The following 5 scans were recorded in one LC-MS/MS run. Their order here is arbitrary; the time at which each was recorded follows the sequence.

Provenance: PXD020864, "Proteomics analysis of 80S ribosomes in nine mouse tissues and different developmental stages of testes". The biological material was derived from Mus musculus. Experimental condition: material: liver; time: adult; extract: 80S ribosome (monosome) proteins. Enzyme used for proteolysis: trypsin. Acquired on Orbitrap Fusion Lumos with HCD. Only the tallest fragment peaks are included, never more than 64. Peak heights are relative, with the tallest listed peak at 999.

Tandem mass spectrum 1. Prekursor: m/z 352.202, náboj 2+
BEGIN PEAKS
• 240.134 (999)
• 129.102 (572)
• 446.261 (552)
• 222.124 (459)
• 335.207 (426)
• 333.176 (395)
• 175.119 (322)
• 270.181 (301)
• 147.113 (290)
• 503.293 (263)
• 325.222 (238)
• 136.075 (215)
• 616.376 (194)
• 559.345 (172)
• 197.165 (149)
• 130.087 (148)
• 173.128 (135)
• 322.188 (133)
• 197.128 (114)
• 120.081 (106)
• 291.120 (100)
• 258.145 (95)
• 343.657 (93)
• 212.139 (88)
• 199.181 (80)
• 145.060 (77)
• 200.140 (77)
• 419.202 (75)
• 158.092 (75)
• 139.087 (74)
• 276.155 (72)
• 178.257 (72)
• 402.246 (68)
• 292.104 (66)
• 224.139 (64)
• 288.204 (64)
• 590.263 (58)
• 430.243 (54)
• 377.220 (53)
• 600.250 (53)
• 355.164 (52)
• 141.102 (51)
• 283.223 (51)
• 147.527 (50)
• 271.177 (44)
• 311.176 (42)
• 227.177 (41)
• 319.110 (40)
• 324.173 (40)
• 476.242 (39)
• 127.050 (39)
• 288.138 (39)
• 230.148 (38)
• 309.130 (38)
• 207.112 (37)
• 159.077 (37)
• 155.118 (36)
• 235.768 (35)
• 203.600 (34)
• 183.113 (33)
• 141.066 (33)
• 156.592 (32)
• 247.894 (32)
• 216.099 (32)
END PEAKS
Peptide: GSILGEK
Assignment confidence: fairly confident, 95%
Annotated peaks:
127.050	b2-H2O+
129.102	y1-H2O+
130.087	y1-NH3+
145.060	b2+
147.113	y1+
230.148	a3+
240.134	b3-H2O+
258.145	b3+
276.155	y2+
333.176	y3+
446.261	y4+
559.345	y5+
RT (min): 16.7

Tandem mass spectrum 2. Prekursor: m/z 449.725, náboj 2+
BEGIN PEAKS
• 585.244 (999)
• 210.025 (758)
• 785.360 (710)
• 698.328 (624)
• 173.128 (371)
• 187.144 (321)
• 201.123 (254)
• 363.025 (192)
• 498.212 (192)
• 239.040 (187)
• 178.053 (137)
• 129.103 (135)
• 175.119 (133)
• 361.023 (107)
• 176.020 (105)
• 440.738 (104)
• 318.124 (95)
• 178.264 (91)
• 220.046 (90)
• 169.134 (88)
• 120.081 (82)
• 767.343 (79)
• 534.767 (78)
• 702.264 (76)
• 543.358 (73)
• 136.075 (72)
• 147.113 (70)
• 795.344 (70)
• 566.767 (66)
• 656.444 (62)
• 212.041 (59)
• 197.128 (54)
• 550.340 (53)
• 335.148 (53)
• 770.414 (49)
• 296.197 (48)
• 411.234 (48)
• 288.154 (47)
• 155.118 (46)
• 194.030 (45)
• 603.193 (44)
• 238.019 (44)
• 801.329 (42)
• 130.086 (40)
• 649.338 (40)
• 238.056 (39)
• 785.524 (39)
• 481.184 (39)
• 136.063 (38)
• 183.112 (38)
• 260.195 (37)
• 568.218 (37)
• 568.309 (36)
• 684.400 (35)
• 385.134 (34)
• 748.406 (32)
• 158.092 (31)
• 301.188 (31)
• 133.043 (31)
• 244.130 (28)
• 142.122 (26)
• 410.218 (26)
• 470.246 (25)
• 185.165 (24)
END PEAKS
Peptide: LSISYC(cam)R
Assignment confidence: confident, 99%
Annotated peaks:
133.043	imm. C(cam)
136.075	imm. Y
158.092	y1-NH3+
173.128	a2+
175.119	y1+
183.112	b2-H2O+
201.123	b2+
288.154	SIS internal
296.197	b3-H2O+
318.124	y2-NH3+
335.148	y2+
481.184	y3-NH3+
498.212	y3+
568.218	y4-NH3+
585.244	y4+
698.328	y5+
767.343	y6-H2O+
785.360	y6+
RT (min): 34.5

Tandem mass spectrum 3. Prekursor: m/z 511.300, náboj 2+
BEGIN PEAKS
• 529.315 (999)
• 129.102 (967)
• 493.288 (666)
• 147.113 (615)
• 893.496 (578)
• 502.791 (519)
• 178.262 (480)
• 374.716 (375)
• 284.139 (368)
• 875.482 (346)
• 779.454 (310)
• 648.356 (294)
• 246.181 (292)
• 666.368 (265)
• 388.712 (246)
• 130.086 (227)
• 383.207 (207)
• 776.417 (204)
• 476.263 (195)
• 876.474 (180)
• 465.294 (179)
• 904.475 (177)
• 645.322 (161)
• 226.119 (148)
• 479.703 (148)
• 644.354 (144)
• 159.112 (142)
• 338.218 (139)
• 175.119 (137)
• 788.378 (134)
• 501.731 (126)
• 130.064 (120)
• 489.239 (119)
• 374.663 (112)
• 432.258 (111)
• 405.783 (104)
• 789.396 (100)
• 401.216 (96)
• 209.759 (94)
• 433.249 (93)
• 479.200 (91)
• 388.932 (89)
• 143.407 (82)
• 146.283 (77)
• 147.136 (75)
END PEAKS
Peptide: KNIHPWVK
Assignment confidence: confident, 99%
Annotated peaks:
129.102	y1-H2O+
130.086	y1-NH3+
147.113	y1+
226.119	b2-NH3+
246.181	y2+
284.139	PW internal
338.218	b3-H2O+
383.207	PWV internal
388.712	b6++
432.258	y3+
465.294	a4+
476.263	b4-NH3+
493.288	b4+
502.791	p-NH3++
529.315	y4+
666.368	y5+
776.417	b6+
779.454	y6+
875.482	b7+
876.474	y7-NH3+
893.496	y7+
RT (min): 10.3

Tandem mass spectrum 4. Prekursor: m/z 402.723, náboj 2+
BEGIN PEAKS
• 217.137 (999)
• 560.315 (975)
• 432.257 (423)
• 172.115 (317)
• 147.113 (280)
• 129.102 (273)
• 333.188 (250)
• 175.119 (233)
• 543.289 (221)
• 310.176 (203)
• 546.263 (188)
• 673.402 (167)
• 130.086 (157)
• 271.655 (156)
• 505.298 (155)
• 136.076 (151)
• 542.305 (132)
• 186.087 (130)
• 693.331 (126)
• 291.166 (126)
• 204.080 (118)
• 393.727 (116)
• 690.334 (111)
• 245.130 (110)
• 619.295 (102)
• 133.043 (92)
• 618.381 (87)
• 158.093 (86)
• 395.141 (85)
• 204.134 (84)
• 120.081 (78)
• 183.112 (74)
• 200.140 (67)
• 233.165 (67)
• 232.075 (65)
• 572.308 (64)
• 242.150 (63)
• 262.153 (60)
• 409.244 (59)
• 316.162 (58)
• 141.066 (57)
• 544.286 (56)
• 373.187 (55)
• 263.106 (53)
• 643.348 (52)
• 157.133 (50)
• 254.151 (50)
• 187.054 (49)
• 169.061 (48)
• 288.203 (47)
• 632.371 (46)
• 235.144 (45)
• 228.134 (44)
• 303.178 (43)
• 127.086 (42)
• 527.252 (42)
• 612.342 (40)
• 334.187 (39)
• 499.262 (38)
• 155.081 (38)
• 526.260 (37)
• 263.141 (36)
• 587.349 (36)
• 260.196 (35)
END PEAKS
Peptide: MIQVASR
Assignment confidence: fairly confident, 95%
Annotated peaks:
158.093	y1-NH3+
175.119	y1+
200.140	QV-CO internal
217.137	a2+
228.134	QV internal
242.150	IQ internal
245.130	b2+
262.153	y2+
271.655	y5-H2O++
316.162	y3-NH3+
333.188	y3+
373.187	b3+
432.257	y4+
526.260	b5-NH3+
542.305	y5-H2O+
543.289	b5+
560.315	y5+
673.402	y6+
RT (min): 17.7

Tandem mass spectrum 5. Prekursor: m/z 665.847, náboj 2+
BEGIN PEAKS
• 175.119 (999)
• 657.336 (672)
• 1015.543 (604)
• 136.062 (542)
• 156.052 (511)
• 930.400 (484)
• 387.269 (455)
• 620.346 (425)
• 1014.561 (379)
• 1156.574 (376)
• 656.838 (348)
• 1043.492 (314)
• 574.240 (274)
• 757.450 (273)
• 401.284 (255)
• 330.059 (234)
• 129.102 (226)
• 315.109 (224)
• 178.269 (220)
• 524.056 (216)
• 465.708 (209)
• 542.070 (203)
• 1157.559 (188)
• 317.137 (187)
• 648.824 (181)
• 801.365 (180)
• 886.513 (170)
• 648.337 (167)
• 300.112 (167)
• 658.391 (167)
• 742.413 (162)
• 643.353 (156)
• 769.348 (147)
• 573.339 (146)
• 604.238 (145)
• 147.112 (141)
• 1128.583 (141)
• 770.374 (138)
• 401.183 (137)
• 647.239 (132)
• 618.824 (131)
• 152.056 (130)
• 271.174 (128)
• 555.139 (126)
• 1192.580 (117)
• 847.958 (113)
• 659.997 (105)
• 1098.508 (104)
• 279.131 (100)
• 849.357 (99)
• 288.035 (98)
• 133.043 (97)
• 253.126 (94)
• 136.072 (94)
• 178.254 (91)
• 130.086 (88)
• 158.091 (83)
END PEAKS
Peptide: C(cam)RQEVQELLR
Assignment confidence: confident, 99%
Annotated peaks:
133.043	a1+
158.091	y1-NH3+
175.119	y1+
271.174	y2-NH3+
300.112	b2-NH3+
317.137	b2+
401.183	b6++
401.284	y3+
465.708	b7++
574.240	b4+
656.838	p-H2O++
657.336	p-NH3++
658.391	y5+
757.450	y6+
801.365	b6+
886.513	y7+
930.400	b7+
1014.561	y8+
1043.492	b8+
1128.583	a9+
1156.574	b9+
RT (min): 31.1